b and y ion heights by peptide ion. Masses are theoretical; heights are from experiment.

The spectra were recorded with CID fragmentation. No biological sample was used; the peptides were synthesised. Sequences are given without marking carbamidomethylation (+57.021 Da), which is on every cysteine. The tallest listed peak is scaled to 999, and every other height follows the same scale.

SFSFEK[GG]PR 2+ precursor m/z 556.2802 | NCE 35
175.119;90 = y1
235.108;380 = b2
272.172;639 = y2
322.140;280 = b3
395.714;140 = y5++
439.230;819 = y6++
469.208;70 = b4
512.764;100 = y7++
514.310;839 = y3
598.251;170 = b5
643.352;999 = y4
790.421;619 = y5
840.389;430 = b6
877.453;919 = y6
937.441;30 = b7

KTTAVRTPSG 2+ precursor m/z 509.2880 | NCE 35
230.150;81 = b2
260.124;46 = y3
361.172;35 = y4
394.717;35 = y8++
402.235;35 = b4
428.256;46 = b8++
445.241;23 = y9++
471.772;139 = b9++
501.303;999 = b5
517.273;128 = y5
616.341;209 = y6
657.404;46 = b6
687.378;186 = y7
758.452;70 = b7
788.426;674 = y8
855.505;12 = b8
889.474;987 = y9

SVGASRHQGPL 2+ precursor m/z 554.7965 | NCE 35
187.108;40 = b2
229.155;210 = y2
244.129;40 = b3
286.176;120 = y3
315.166;10 = b4
397.717;100 = y7++
412.212;90 = b8++
414.235;190 = y4
433.236;60 = y8++
440.723;160 = b9++
461.746;999 = y9++
489.249;140 = b10++
511.281;70 = y10++
695.358;519 = b7
707.395;50 = y6
794.427;180 = y7
823.417;350 = b8
865.464;20 = y8
880.438;240 = b9
922.485;340 = y9

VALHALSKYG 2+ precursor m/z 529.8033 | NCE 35
171.113;10 = b2
239.103;50 = y2
284.197;30 = b3
367.198;10 = y3
388.208;100 = y7++
410.756;30 = b8++
421.256;40 = b4
444.751;80 = y8++
454.230;999 = y4
480.269;30 = y9++
492.293;170 = b5
567.314;40 = y5
605.377;50 = b6
638.351;70 = y6
692.409;40 = b7
775.410;50 = y7
820.504;90 = b8
888.494;10 = y8

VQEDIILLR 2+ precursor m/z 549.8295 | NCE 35
175.119;30 = y1
228.134;250 = b2
257.689;10 = y4++
288.203;90 = y2
357.177;60 = b3
401.287;160 = y3
472.204;40 = b4
500.295;150 = y8++
514.371;190 = y4
585.288;90 = b5
627.455;80 = y5
698.372;70 = b6
742.482;190 = y6
811.456;60 = b7
871.525;999 = y7
924.540;60 = b8

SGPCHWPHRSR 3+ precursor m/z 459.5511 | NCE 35
175.119;20 = y1
278.159;10 = y4++
326.686;140 = y5++
363.145;10 = b6++
402.144;20 = b4
411.671;999 = b7++
419.725;140 = y6++
488.255;150 = y7++
539.203;70 = b5
555.311;10 = y4
558.251;10 = b9++
568.270;160 = y8++
601.767;20 = b10++
616.796;320 = y9++
645.307;40 = y10++
652.364;10 = y5
725.282;30 = b6

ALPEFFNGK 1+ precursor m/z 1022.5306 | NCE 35
318.177;30 = y3
465.246;80 = y4
558.292;20 = b5
612.314;180 = y5
705.361;50 = b6
741.357;10 = y6
819.404;30 = b7
838.409;999 = y7
876.425;20 = b8
951.493;10 = y8